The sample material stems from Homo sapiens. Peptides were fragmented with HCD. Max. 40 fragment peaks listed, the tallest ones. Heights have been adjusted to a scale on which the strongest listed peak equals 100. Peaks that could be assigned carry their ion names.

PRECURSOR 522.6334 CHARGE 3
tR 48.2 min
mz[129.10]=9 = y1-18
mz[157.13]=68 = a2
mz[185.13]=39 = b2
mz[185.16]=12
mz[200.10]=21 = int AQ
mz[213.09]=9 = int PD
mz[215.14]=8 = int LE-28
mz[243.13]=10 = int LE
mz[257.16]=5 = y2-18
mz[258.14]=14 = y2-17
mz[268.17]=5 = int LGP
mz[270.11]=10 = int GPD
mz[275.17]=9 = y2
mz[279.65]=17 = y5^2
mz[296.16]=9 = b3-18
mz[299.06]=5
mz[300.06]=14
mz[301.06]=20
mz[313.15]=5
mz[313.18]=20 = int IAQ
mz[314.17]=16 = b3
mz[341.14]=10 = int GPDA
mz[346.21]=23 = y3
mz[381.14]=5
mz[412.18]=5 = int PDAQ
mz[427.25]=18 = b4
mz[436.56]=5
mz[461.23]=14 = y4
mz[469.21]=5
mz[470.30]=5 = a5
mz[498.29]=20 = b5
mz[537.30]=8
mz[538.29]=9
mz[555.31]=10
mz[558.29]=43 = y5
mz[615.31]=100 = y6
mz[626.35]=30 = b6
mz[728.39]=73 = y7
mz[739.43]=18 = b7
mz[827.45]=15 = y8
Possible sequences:
#1 ALEIAQIVLGPDAQK - near certain, 99%
PTMs: none | Chemical formula: C70H120N18O22 | Error: -2.6 ppm | Precursor neutral mass: 1564.878 Da